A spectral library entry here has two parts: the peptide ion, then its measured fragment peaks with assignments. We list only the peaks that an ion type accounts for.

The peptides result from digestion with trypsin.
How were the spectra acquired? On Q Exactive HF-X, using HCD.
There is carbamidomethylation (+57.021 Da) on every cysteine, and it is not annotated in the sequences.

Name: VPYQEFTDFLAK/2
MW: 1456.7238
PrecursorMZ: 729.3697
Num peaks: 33
101.071 13 immonium Q
102.056 9 immonium E
120.081 100 immonium F
129.102 53 y1-H2O
130.086 31 y1-NH3
136.076 90 immonium Y
147.113 55 y1
169.134 45 a2
197.128 41 b2
200.138 14 y2-H2O
201.123 16 y2-NH3
218.150 44 y2
233.128 79 internal-PY-CO
258.106 9 internal-QE
261.123 40 internal-PY
292.131 10 internal-YQ
331.236 17 y3
360.194 9 b3
389.183 34 internal-PYQ
478.302 23 y4
518.227 15 internal-PYQE
540.772 16 y9-H2O 2+
593.324 12 y5
617.293 9 b5
671.321 13 y11-NH3 2+
679.834 64 y11 2+
694.375 21 y6
841.446 35 y7
970.485 53 y8
980.428 18 b8
1081.518 20 y9-NH3
1098.538 37 y9
1261.620 58 y10
Conf.: confident, 99%

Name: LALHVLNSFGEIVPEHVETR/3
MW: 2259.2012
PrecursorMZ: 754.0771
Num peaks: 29
157.133 3 a2
175.119 9 y1
185.128 4 b2
187.070 8 internal-GE
201.123 4 internal-VE-CO
229.118 3 internal-VE
251.151 4 internal-LH
276.166 7 y2
282.145 6 internal-GEI-H2O
300.156 7 internal-GEI
321.171 7 y5 2+
407.277 4 a4
434.218 28 y7 2+
435.272 4 b4
504.280 6 y4
506.343 5 a5
534.338 9 b5
591.314 7 b11 2+
641.334 8 y5
647.425 6 b6
770.367 7 y6
848.499 7 b8
867.431 100 y7
966.485 14 y8
995.548 7 b9
1034.562 5 b10-H2O
1052.573 6 b10
1181.635 24 b11
1393.767 4 b13
Conf.: confident, 99%